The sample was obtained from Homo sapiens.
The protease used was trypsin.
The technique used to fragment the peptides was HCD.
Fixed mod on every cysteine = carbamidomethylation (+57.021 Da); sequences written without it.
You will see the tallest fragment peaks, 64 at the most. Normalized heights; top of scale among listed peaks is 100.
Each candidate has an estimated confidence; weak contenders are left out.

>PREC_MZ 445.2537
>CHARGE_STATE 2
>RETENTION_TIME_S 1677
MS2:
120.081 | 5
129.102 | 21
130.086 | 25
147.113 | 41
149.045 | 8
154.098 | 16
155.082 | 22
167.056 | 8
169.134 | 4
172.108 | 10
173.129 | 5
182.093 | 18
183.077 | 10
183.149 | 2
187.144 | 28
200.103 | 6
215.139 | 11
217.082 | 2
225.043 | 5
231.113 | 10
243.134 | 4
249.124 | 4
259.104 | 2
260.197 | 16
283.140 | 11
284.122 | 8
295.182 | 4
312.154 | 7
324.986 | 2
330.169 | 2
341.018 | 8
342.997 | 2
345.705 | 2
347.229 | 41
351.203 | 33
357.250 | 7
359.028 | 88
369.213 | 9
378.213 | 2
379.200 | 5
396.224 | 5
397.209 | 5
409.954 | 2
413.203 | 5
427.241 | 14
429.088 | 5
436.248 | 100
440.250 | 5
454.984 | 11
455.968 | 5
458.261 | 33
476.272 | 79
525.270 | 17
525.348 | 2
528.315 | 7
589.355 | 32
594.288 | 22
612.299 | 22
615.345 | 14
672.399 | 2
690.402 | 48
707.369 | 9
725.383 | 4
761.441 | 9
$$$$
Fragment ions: y1 +K (147.113), y2 +L (260.197), y3 +S (347.229), y4 +E (476.272), y5 +I (589.355), y5++ (295.182), y6 +T (690.402), y6++ (345.705), y7 +A (761.441), b2 +QA (200.103), y1-H2O (129.102), y1-NH3 (130.086), y4-H2O (458.261), y6-H2O (672.399), b2-H2O (182.093), b2-NH3 (183.077), b3-H2O (283.140), b3-NH3 (284.122), b4-H2O (396.224), b4-NH3 (397.209), b5-H2O (525.270), b6-H2O (612.299), b7-H2O (725.383), a2 (172.108), parent-H2O++ (436.248), int. TI-CO (187.144), int. TI (215.139), int. ES (217.082), int. IE (243.134), int. IES-H2O (312.154), int. IES (330.169)
Top candidate: QATIESLK, probability 99%
Calculated mass: 888.4916 Da
Precursor error: +1.3 ppm
Share of listed intensity explained: 64%
Protein match: Transcription elongation factor A N-terminal and central domain-containing protein 2 (TCEANC2, Q96MN5)
Location: 27-34
Measured neutral mass: 888.493 Da
Order not fixed by the main ion series: none